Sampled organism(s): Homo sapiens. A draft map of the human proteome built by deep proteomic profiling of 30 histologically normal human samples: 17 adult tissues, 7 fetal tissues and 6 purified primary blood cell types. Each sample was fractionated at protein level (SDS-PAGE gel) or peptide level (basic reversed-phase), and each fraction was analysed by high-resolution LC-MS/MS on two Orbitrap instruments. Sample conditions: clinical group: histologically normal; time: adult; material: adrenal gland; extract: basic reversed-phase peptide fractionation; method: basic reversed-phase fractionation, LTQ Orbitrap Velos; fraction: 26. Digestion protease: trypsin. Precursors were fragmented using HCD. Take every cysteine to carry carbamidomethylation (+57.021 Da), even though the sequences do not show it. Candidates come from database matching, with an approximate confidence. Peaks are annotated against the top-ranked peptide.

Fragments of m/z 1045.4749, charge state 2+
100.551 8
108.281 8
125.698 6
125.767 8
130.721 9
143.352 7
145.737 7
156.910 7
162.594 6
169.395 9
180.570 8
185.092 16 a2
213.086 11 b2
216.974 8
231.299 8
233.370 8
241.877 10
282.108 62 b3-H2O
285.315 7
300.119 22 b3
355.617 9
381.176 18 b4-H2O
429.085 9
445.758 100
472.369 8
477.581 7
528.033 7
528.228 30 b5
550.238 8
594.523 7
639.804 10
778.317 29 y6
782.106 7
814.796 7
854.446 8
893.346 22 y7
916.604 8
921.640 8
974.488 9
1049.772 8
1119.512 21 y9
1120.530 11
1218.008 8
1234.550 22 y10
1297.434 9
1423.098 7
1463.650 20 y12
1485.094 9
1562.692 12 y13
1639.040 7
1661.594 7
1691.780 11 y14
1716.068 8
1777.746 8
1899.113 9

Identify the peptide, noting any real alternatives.
1. DPSVEVTQDLIDESEEER - high

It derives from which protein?
Serine/threonine-protein phosphatase 4 regulatory subunit 3B (PPP4R3B, Q5MIZ7), residues 104 to 121.